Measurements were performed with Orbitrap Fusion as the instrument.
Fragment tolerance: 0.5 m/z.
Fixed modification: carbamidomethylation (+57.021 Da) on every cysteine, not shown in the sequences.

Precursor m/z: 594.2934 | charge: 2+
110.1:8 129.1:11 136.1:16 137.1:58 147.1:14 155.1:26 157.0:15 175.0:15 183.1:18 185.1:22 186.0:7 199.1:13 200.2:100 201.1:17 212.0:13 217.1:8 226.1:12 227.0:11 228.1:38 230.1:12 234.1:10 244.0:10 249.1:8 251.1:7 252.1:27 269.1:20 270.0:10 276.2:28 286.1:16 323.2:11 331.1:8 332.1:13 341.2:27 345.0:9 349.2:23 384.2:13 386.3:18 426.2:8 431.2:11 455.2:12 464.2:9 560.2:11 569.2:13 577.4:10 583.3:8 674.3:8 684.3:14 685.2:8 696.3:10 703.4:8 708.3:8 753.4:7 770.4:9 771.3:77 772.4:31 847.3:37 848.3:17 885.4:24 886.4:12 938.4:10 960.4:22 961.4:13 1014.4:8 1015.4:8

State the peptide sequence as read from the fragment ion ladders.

For the precursor at m/z 594.2934 in charge state 2+, the neutral mass is 1186.572 Da.

Take water plus a proton (19.018) as the start and read the y series from the C-terminus:
y(n) 155.1: +136.1 = a gap, left open
y(n) 269.1: +114.0 = N
y(n) 384.2: +115.1 = D
y(n) 455.2: +71.0 = A
y(n) 569.2: +114.0 = N
y(n) 684.3: +115.1 = D
y(n) 847.3: +163.0 = Y
y(n) 960.4: +113.1 = L/I
From the last y ion to the intact peptide (MH+): 227.2 = maybe A + R, or K/Q + V, or L/I + N; order not shown

b series (read from the N-terminus; start 1.007, a proton):
b2 228.1: +227.1 = maybe A + R, or K/Q + V, or L/I + N; order not shown
b3 341.2: +113.1 = L/I

Sequence with mass gaps: [227.1]LYDNADN[136.1]. L is written for L/I.

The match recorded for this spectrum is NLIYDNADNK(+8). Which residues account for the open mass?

227.1 Da is NL, whose residues add up to 227.127.
136.1 Da is K(+8), whose residues add up to 136.109.
Its calculated mass is 1186.571 Da, and the precursor gives 1186.572.

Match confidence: confident
What each peak is:
| m/z | ion |
|---|---|
| 136.1 | immonium Y |
| 137.1 | y1-H2O |
| 155.1 | y1 |
| 200.2 | a2 |
| 228.1 | b2 |
| 251.1 | y2-H2O |
| 252.1 | y2-NH3 |
| 269.1 | y2 |
| 323.2 | b3-H2O |
| 341.2 | b3 |
| 384.2 | y3 |
| 455.2 | y4 |
| 569.2 | y5 |
| 684.3 | y6 |
| 685.2 | y6 isotope |
| 847.3 | y7 |
| 848.3 | y7 isotope |
| 960.4 | y8 |
| 961.4 | y8 isotope |
| 1015.4 | b9-H2O |